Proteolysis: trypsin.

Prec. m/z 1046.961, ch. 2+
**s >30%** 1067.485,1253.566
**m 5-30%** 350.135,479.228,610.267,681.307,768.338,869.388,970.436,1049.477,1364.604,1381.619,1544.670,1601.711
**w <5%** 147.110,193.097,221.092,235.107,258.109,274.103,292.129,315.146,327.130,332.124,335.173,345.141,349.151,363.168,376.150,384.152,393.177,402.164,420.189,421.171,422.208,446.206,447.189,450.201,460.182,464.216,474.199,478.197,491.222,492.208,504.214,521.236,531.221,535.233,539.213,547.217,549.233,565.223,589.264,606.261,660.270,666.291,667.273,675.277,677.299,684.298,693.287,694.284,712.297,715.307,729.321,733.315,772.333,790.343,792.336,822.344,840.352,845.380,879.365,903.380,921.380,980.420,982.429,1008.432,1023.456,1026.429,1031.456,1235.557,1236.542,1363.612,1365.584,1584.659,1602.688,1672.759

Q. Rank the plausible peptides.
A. FSDAAGYQWPTTSAMGSGMK, secure, 99%

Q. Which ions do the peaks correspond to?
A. 1067.485 y11, 1253.566 y12, 1601.711 y15, 1381.619 y13, 1364.604 y13-NH3, 610.267 y6, 479.228 y5, 768.338 y8, 350.135 b3, 1544.670 y14, 681.307 y7, 1049.477 y11-H2O, 869.388 y9, 970.436 y10, 1672.759 y16, 1026.429 b9, 712.297 b7, 274.103 internal-SDA, 840.352 b8, 335.173 y3, 345.141 internal-SDAA, 421.171 b4, 1235.557 y12-H2O, 332.124 b3-H2O, 292.129 internal-YQ, 822.344 b8-H2O, 492.208 b5, 1363.612 y13-H2O, 694.284 b7-H2O, 549.233 b6, 349.151 internal-GYQ, 422.208 y4, 684.298 a7, 474.199 b5-H2O, 1008.432 b9-H2O, 531.221 b6-H2O, 393.177 a4, 235.107 b2, 464.216 a5, 420.189 internal-AGYQ, 315.146 internal-QW, 589.264 internal-PTTSAM, 1236.542 y12-NH3, 535.233 internal-GYQW, 363.168 internal-AAGY, 221.092 internal-GY, 193.097 internal-GY-CO, 258.109 internal-DAA, 521.236 a6

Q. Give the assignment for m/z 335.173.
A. m/z 335.173 is y3: the last 3 residues (GMK), charge 1+.